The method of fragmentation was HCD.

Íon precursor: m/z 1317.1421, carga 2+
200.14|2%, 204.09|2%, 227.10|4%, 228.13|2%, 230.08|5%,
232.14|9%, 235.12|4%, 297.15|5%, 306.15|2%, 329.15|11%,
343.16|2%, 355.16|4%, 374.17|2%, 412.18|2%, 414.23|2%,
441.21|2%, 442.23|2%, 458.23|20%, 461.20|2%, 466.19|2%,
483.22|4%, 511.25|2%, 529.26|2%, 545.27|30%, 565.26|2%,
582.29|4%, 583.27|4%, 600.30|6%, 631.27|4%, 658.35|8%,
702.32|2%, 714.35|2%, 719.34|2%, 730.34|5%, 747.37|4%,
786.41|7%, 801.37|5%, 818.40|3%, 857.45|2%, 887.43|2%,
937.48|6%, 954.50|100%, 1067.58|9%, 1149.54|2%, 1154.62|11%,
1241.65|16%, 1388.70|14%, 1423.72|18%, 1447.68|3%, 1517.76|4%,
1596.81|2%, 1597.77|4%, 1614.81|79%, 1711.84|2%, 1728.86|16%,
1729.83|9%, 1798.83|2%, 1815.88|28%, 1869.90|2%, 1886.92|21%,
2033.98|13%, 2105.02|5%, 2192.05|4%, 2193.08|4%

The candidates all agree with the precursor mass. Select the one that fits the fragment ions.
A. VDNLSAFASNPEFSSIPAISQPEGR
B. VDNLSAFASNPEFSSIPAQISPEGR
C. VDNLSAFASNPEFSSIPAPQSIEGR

Answer B: VDNLSAFASNPEFSSIPAQISPEGR. Compare the matched b and y ions: 23 for A, 25 for B and 22 for C.

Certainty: 99%
Labelled peaks: y9 at 954.50 | y15 at 1614.81 | y5 at 545.27 | y17 at 1815.88 | y18 at 1886.92 | y4 at 458.23 | y12 at 1241.65 | y16 at 1728.86 | y13 at 1388.70 | y19 at 2033.98 | y11 at 1154.62 | b3 at 329.15 | y10 at 1067.58 | y2 at 232.14 | y6 at 658.35 | y7 at 786.41 | y9-NH3 at 937.48 | b6 at 600.30 | b7-NH3 at 730.34 | b8-NH3 at 801.37 | y20 at 2105.02 | int. PAQ at 297.15 | int. DN at 230.08 | b6-H2O at 582.29 | b6-NH3 at 583.27 | int. PE at 227.10 | y21 at 2192.05 | b7 at 747.37 | y14 at 1517.76 | y15-NH3 at 1597.77 | b8 at 818.40 | int. NL at 228.13 | b4 at 442.23 | b5-H2O at 511.25 | y4-NH3 at 441.21 | int. PEFS at 461.20 | b5 at 529.26 | y15-H2O at 1596.81 | a4 at 414.23 | b9-H2O at 887.43 | y16-NH3 at 1711.84 | int. DNL at 343.16 | y8 at 857.45 | int. NL-CO at 200.14 | int. SAF at 306.15 | y18-NH3 at 1869.90 | int. PEF at 374.17